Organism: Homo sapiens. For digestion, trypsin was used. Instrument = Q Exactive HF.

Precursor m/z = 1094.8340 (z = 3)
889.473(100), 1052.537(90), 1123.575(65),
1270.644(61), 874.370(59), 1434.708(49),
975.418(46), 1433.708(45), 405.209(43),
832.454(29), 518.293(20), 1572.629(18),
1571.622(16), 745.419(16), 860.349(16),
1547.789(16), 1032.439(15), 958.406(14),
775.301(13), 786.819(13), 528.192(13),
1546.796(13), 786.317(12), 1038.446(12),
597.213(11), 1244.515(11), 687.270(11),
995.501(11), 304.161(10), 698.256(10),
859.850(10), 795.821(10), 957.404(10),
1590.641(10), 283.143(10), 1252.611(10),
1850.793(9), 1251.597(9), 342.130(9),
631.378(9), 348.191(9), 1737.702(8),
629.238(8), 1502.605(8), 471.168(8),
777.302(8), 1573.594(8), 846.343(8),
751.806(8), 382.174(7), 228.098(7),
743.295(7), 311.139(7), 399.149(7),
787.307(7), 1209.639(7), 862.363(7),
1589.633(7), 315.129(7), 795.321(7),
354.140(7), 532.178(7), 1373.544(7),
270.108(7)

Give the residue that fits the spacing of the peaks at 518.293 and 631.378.
The step is 113.085; leucine or isoleucine (L/I) has residue mass 113.084 and matches it.

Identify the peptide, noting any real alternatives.
[+42.0106]-ANSGC[+57.0215]KDVTGPDEESFLYFAYGSNLLTER
Estimated confidence: 99%

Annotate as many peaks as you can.
| m/z | ion |
|---|---|
| 228.098 | b2 |
| 270.108 | int. GPD |
| 283.143 | int. YF-CO |
| 304.161 | y2 |
| 311.139 | int. YF |
| 315.129 | b3 |
| 342.130 | int. PDE |
| 348.191 | int. SFL |
| 354.140 | b4-H2O |
| 382.174 | int. YFA |
| 399.149 | int. GPDE |
| 405.209 | y3 |
| 518.293 | y4 |
| 532.178 | b5 |
| 631.378 | y5 |
| 743.295 | b14-NH3²⁺ |
| 745.419 | y6 |
| 751.806 | b14²⁺ |
| 775.301 | b7 |
| 786.317 | b15-H2O²⁺ |
| 786.819 | b15-NH3²⁺ |
| 795.321 | b15²⁺ |
| 795.821 | b15²⁺ M+1 |
| 832.454 | y7 |
| 859.850 | b16-H2O²⁺ |
| 860.349 | b16-NH3²⁺ |
| 874.370 | b8 |
| 889.473 | y8 |
| 957.404 | b9-H2O |
| 975.418 | b9 |
| 1032.439 | b10 |
| 1052.537 | y9 |
| 1123.575 | y10 |
| 1244.515 | b12 |
| 1270.644 | y11 |
| 1433.708 | y12 |
| 1434.708 | y12 M+1 |
| 1502.605 | b14 |
| 1546.796 | y13 |
| 1547.789 | y13 M+1 |
| 1571.622 | b15-H2O |
| 1572.629 | b15-NH3 |
| 1589.633 | b15 |
| 1590.641 | b15 M+1 |